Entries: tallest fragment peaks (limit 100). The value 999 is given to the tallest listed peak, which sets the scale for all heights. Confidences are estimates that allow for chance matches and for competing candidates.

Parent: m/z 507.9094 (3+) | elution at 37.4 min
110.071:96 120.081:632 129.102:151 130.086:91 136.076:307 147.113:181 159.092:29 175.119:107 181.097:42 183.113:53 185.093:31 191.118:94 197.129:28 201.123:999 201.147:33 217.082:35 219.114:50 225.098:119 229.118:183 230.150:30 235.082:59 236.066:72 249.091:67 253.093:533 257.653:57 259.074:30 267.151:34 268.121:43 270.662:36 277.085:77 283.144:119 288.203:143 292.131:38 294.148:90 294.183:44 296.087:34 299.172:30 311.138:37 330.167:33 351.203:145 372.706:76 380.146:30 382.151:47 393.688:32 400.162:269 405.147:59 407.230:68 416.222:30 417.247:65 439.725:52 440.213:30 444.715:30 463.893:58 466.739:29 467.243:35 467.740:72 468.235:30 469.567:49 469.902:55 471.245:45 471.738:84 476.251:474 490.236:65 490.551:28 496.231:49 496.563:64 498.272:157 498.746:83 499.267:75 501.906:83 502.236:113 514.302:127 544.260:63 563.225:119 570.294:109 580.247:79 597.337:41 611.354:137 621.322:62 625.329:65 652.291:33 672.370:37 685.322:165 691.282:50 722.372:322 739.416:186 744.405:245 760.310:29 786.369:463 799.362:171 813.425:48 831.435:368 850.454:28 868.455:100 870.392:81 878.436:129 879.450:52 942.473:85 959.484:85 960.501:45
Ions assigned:
| m/z | ion |
|---|---|
| 175.119 | y1+ |
| 288.203 | y2+ |
| 417.247 | y3+ |
| 514.302 | y4+ |
| 257.653 | y4++ |
| 597.337 | y5+ |
| 299.172 | y5++ |
| 744.405 | y6+ |
| 372.706 | y6++ |
| 831.435 | y7+ |
| 416.222 | y7++ |
| 469.567 | y11+++ |
| 253.093 | b2+ |
| 400.162 | b3+ |
| 563.225 | b4+ |
| 691.282 | b5+ |
| 813.425 | y7-H2O+ |
| 942.473 | y8-NH3+ |
| 471.245 | y8-H2O++ |
| 471.738 | y8-NH3++ |
| 235.082 | b2-H2O+ |
| 382.151 | b3-H2O+ |
| 760.310 | b6-H2O+ |
| 225.098 | a2+ |
| 501.906 | parent-H2O+++ |
| 502.236 | parent-NH3+++ |
| 110.071 | immonium H |
| 120.081 | immonium F |
| 136.076 | immonium Y |
| 469.902 | y11+++ isotope |
Candidate sequences: {"DHFYQSFT[Dehydrated]PEIR": "90%"}
Modifications: dehydration on T8
Calculated monoisotopic mass: 1520.7048 Da
Error: +1.0 ppm
Share of listed intensity explained: 37%
Stretches of unproven order: none

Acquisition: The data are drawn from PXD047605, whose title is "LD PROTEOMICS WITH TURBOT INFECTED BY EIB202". The biological material was derived from Scophthalmus maximus. Experimental condition: material: liver lipid droplets; time: 48 hours post-injection; treatment: PBS injection (control). Protease: trypsin. Run on Q Exactive HF, fragmented with HCD.